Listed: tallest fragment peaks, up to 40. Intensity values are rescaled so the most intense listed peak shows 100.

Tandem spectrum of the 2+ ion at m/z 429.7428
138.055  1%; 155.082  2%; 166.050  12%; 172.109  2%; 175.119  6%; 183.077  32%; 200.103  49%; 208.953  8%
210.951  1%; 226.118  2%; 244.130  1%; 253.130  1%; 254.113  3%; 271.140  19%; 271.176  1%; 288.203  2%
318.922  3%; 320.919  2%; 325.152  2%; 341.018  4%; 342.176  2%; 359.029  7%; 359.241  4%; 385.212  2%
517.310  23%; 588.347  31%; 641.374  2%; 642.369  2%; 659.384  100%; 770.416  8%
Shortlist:
  AQAASAALR (almost certain)
Formula: C35H63N13O12
Calculated monoisotopic mass: 857.4719 Da
Mass error: -1.0 ppm
Matched intensity: 86%
Bonds covered: 6 of 8
Species: Homo sapiens
Fragment ions: 659.384 y7+, 200.103 b2+, 183.077 b2-NH3+, 588.347 y6+, 517.310 y5+, 271.140 b3+, 770.416 y8-NH3+, 175.119 y1+, 359.241 y3+, 254.113 b3-NH3+, 325.152 b4-NH3+, 641.374 y7-H2O+, 288.203 y2+, 342.176 b4+, 172.109 a2+, 271.176 y2-NH3+, 253.130 b3-H2O+

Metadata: Organism of origin: Homo sapiens. Digestion: trypsin. The technique used to fragment the peptides was HCD.